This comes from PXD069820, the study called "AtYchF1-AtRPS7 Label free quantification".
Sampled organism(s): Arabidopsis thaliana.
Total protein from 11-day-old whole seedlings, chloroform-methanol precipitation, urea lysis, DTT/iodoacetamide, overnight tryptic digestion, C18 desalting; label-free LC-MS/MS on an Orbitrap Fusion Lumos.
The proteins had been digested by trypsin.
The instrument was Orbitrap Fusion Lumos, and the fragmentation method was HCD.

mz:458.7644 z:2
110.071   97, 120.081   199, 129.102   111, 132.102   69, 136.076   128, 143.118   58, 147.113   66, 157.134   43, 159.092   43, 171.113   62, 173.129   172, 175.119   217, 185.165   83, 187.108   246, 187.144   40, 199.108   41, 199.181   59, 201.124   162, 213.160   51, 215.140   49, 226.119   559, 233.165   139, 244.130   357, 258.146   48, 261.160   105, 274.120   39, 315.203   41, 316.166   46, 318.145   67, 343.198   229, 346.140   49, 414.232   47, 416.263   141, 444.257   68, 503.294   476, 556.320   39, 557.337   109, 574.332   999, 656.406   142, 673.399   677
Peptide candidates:
  [Carbamyl]-SIVASGLAR [0.90]
Mods: carbamylation on the N-terminus
Formula: C38H69N13O13
Protein: S-adenosylmethionine synthase 4 (METK4, Q9LUT2)
Protein positions: 292-300
Order taken from the database: S1-I2, G6-A8
Interpreted peaks: 143.118 int VA-28, 171.113 int VA, 175.119 y1, 185.165 int IV-28, 213.160 int IV, 226.119 b2-18, 244.130 b2, 258.146 int VAS, 315.203 a3, 343.198 b3, 414.232 b4, 416.263 y4, 503.294 y5, 556.320 y6-18, 574.332 y6, 673.399 y7